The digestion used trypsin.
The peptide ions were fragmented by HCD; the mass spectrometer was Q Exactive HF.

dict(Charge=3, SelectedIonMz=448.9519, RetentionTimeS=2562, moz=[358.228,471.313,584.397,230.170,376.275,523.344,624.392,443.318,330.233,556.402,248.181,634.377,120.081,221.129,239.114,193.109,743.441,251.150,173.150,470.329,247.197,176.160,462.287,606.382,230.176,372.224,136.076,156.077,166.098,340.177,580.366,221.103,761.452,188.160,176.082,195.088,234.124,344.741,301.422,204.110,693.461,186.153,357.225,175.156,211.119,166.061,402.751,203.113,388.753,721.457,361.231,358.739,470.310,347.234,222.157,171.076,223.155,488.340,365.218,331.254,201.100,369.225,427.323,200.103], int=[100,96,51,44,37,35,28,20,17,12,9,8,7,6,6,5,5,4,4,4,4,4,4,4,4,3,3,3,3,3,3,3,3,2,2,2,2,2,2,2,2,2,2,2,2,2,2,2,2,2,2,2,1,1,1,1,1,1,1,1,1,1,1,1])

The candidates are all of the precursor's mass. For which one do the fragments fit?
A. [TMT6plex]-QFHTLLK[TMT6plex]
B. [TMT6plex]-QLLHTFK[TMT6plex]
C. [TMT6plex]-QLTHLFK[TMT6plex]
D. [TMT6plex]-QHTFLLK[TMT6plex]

B, namely [TMT6plex]-QLLHTFK[TMT6plex]. b and y ion matches: 2 for A, 9 for B, 4 for C and 2 for D.

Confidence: 99%
What each peak is: 120.081 -> immonium F | 211.119 -> HT-CO internal | 221.103 -> HT-H2O internal | 223.155 -> LH-CO internal | 230.170 -> intact tag | 239.114 -> HT internal | 251.150 -> LH internal | 330.233 -> a1+ | 358.228 -> b1+ | 361.231 -> b4++ | 372.224 -> y4-H2O++ | 376.275 -> y1+ | 402.751 -> b5-H2O++ | 443.318 -> a2+ | 471.313 -> b2+ | 523.344 -> y2+ | 556.402 -> a3+ | 584.397 -> b3+ | 606.382 -> y3-H2O+ | 624.392 -> y3+ | 693.461 -> a4+ | 721.457 -> b4+ | 743.441 -> y4-H2O+ | 761.452 -> y4+